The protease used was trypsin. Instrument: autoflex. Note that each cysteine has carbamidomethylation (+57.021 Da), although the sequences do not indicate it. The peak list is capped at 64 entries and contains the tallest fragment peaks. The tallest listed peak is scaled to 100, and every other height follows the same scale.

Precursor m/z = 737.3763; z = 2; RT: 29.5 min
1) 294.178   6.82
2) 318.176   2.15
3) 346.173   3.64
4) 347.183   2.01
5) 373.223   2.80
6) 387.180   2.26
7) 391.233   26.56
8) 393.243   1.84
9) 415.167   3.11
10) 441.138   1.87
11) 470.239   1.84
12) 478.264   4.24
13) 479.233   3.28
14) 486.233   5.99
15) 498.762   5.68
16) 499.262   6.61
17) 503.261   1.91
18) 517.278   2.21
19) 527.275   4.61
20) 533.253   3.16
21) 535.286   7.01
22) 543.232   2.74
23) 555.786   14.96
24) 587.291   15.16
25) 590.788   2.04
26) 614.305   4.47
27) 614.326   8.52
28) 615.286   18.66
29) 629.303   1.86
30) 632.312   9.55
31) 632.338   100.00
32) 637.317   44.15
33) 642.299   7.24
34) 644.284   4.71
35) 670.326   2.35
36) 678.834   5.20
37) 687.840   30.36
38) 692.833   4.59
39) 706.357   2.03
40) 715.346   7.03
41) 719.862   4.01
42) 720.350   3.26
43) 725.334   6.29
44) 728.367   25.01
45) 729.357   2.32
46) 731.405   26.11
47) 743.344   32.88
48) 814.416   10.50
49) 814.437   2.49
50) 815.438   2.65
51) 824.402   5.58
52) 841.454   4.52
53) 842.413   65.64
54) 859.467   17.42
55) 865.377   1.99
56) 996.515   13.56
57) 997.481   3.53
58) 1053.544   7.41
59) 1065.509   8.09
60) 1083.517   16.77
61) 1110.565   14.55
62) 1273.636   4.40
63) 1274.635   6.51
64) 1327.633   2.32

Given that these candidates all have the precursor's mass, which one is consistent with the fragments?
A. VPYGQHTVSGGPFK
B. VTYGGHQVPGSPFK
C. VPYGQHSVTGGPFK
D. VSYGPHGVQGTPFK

B.

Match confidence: 0.99
What each peak is: 294.18 (y2) | 346.17 (b3-H2O) | 373.22 (y3-H2O) | 391.23 (y3) | 470.24 (b9(2+)) | 478.26 (y4) | 486.23 (int PGSPF) | 498.76 (y9(2+)) | 499.26 (y9(2+) isotope) | 517.28 (y5-H2O) | 527.28 (y10(2+)) | 533.25 (b11-H2O(2+)) | 535.29 (y5) | 555.79 (y11(2+)) | 587.29 (a6) | 590.79 (b12(2+)) | 614.33 (y6-H2O) | 615.29 (b6) | 632.34 (y6) | 637.32 (y12(2+)) | 678.83 (y13-H2O(2+)) | 687.84 (y13(2+)) | 715.35 (a7) | 725.33 (b7-H2O) | 728.37 (precursor-H2O(2+)) | 731.41 (y7) | 743.34 (b7) | 814.42 (a8) | 824.40 (b8-H2O) | 841.45 (y8-H2O) | 842.41 (b8) | 859.47 (y8) | 996.52 (y9) | 1053.54 (y10) | 1065.51 (b11-H2O) | 1083.52 (b11) | 1110.57 (y11) | 1273.64 (y12) | 1274.64 (y12 isotope) | 1327.63 (b13)